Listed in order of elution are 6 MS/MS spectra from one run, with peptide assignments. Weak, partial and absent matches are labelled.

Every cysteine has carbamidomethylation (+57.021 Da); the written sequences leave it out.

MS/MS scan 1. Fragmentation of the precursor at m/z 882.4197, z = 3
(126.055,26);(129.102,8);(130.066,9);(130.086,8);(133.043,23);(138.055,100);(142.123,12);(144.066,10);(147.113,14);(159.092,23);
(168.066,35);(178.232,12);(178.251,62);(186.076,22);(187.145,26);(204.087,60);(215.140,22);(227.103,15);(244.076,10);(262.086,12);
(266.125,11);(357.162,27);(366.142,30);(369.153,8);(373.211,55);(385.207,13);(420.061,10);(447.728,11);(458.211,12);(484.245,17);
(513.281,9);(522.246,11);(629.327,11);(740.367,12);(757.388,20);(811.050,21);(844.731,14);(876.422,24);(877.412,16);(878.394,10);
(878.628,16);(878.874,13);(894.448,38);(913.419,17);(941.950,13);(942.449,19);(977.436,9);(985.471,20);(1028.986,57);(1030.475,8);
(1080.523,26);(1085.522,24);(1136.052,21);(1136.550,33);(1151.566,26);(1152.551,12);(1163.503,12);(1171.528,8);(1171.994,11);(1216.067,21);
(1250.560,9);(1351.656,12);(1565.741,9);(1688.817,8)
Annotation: none
Proposed sequence: no confident match

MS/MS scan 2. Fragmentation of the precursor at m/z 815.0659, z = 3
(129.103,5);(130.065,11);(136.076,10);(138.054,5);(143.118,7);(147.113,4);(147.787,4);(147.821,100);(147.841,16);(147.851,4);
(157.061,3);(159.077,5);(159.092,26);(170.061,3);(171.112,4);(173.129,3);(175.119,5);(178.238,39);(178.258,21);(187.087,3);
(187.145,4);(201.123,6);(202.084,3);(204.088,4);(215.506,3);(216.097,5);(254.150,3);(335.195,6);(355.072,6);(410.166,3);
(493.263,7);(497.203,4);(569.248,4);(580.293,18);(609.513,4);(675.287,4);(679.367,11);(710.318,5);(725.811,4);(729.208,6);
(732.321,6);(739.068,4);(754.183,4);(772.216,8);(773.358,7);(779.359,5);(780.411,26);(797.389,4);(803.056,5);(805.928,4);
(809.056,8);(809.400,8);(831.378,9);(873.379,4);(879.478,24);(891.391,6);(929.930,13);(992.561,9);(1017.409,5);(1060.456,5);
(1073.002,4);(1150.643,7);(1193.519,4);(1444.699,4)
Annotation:
- y1-18, 129.10
- y1, 147.11
- y3-18^2+, 159.09
- y3, 335.20
- y5, 493.26
- y6, 580.29
- b12^2+, 675.29
- y7, 679.37
- b13^2+, 725.81
- b14-18^2+, 773.36
- y8, 780.41
- precursor-17^3+, 809.06
- y9, 879.48
- y10, 992.56
- y12, 1150.64
Proposed sequence: DTAMFFAHWGQGTLVTVSSASTK isolated at M+1, probable, 90%
Modifications: none | Matched intensity: 29% | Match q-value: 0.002

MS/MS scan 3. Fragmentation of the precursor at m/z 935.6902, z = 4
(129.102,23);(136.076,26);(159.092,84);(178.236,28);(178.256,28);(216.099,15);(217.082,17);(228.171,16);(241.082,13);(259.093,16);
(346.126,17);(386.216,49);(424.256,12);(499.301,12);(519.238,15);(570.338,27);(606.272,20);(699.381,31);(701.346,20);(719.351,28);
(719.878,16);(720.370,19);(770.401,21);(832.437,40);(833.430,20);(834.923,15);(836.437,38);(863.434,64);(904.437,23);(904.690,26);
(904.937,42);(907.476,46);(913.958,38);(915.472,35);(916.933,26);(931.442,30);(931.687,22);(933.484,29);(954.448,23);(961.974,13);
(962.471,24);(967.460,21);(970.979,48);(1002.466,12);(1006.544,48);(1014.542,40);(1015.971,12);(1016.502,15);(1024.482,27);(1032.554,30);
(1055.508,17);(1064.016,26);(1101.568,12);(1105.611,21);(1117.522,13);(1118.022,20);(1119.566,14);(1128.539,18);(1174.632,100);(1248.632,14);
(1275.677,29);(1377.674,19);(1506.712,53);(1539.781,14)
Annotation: none
Proposed sequence: not identified

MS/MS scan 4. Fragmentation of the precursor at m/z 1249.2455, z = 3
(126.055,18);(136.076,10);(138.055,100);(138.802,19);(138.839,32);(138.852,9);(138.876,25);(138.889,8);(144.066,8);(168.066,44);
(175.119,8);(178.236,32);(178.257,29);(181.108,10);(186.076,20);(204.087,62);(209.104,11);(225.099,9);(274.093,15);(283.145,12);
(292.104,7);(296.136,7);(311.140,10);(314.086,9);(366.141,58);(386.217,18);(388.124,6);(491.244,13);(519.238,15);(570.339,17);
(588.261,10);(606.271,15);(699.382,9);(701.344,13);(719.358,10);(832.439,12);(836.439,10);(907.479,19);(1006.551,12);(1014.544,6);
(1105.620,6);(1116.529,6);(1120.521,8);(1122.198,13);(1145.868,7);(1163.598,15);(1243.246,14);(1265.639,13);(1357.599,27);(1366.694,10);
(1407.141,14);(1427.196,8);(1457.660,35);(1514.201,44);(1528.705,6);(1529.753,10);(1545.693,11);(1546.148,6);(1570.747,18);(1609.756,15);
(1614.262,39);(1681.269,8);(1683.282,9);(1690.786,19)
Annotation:
- imm. Y, 136.08
- y1, 175.12
- a2, 283.15
- int(AHS), 296.14
- b2, 311.14
- y3, 386.22
- a4, 491.24
- b4, 519.24
- y5, 570.34
- b5-18, 588.26
- b5, 606.27
- y6, 699.38
- b6-18, 701.34
- b6, 719.36
- b7, 832.44
- y7, 836.44
- y8, 907.48
- y9, 1006.55
- b9-18, 1014.54
- y10, 1105.62
- y29^3+, 1122.20
- y30^3+, 1145.87
- precursor-18^3+, 1243.25
- y11, 1265.64
- y23^2+, 1357.60
- y12, 1366.69
- y24^2+, 1407.14
- y25^2+, 1457.66
- y26^2+, 1514.20
- b13, 1528.71
- y13, 1529.75
- y27^2+, 1570.75
- y28^2+, 1614.26
Proposed sequence: YFAHSILTVSEEEWNTGETYTCVVAHEALPNR and a sodium ion in place of a proton (+21.982 Da), position not fixed by the fragments, probable, 90%

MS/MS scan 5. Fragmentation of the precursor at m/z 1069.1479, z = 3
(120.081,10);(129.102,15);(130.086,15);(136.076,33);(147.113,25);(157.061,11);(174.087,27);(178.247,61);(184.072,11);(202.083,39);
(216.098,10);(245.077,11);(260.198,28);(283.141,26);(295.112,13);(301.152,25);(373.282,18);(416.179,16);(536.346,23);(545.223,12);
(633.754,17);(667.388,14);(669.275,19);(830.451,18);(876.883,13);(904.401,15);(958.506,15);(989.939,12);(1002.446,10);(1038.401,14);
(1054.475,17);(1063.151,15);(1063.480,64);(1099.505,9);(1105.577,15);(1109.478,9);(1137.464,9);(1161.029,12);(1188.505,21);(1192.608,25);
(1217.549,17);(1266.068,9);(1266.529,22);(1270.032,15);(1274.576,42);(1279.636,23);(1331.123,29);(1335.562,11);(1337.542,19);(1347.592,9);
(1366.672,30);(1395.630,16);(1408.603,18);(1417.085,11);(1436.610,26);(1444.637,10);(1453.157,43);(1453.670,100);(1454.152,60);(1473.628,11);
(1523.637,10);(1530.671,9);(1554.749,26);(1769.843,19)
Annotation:
- imm. F, 120.08
- y1-18, 129.10
- y1-17, 130.09
- imm. Y, 136.08
- y1, 147.11
- a2, 174.09
- b2-18, 184.07
- b2, 202.08
- int(SQ), 216.10
- int(DE), 245.08
- y2, 260.20
- b3-18, 283.14
- int(YM), 295.11
- b3, 301.15
- y3, 373.28
- b4, 416.18
- y4, 536.35
- b5, 545.22
- y5, 667.39
- y6, 830.45
- y7, 958.51
- precursor-18^3+, 1063.15
- precursor-17^3+, 1063.48
- b10, 1099.51
- y8, 1105.58
- y9, 1192.61
- y21^2+, 1217.55
- y22-17^2+, 1266.07
- y22^2+, 1274.58
- y10, 1279.64
- y23^2+, 1331.12
- b12, 1337.54
- y11, 1366.67
- y24^2+, 1395.63
- a13, 1408.60
- b13, 1436.61
- y25-17^2+, 1444.64
- y25^2+, 1453.16
- y25^2+ iso1, 1453.67
- b14, 1523.64
- y13, 1554.75
- y15, 1769.84
Proposed sequence: NSVDELNNNVEAVSQTSSSSFQYMYLLK, carrying a calcium ion in place of two protons (+37.947 Da) at an undetermined site, probable, 90%

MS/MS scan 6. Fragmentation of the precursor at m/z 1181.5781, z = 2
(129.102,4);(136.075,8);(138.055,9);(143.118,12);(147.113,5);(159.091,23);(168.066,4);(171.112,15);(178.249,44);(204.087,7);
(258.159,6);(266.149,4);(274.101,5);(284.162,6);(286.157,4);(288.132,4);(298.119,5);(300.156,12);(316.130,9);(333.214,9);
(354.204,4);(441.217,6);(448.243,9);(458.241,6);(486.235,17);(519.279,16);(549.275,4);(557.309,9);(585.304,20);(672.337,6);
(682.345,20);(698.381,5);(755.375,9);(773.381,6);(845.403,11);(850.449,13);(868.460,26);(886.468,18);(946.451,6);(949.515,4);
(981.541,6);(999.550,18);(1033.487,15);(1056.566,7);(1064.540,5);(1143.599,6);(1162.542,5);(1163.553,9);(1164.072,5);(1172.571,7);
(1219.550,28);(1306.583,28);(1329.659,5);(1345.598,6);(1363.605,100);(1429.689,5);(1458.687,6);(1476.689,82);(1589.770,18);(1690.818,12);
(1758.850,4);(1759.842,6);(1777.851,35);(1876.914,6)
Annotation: none
Proposed sequence: unidentified

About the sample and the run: The biological material was derived from Homo sapiens. Conditions of this sample: material: blood plasma, purified IgG; clinical group: prostate carcinoma; extract: HILIC N-glycopeptide enrichment. Digestion was done with trypsin. The instrument was Orbitrap Fusion Lumos, and the fragmentation method was HCD.